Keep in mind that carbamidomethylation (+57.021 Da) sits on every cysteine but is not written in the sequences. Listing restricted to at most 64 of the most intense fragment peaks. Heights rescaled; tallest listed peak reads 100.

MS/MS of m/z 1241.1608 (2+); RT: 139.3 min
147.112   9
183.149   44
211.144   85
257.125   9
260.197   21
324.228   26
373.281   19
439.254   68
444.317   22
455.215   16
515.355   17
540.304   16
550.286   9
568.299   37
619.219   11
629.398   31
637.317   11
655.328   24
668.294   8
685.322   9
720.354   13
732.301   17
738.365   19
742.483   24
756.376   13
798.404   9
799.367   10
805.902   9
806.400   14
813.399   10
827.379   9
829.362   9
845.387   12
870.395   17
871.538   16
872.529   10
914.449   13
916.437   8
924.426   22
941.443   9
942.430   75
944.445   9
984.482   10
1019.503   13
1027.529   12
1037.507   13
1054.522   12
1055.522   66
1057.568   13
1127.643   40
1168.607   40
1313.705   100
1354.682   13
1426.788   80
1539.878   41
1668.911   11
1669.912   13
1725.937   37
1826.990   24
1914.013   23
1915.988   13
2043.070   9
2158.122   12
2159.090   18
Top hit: PLIDESTGEIIADANAELNAAIIK (firm, 99%)
Formula: C108H181N27O39 | Theoretical neutral mass: 2480.3010 Da | From protein: DNA-directed RNA polymerase subunit beta (rpoB, Q6MJ09)
Fragment matches:
y13: 1313.705
b2: 211.144
y14: 1426.788
b9: 942.430
b4: 439.254
b10: 1055.522
a2: 183.149
y15: 1539.878
b11: 1168.607
y11: 1127.643
b5: 568.299
y17: 1725.937
y6: 629.398
b3: 324.228
y7: 742.483
b6: 655.328
y18: 1826.990
y19: 1914.013
b9-H2O: 924.426
y4: 444.317
y2: 260.197
b7-H2O: 738.365
y3: 373.281
y5: 515.355
a5: 540.304
b10-H2O: 1037.507
b7: 756.376
a9: 914.449
b13: 1354.682
y16 iso1: 1669.912
a10: 1027.529
b6-H2O: 637.317
y16: 1668.911
b8: 813.399
y1: 147.112
b5-H2O: 550.286
int(ANA): 257.125
y20: 2043.070

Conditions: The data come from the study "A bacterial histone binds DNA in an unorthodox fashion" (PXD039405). Sample details: organism: Bdellovibrio bacteriovorus; material: cells; extract: whole cell extract; method: Q Exactive, HCD, 120 min gradient. The protease here was trypsin. MS/MS fragmentation: HCD.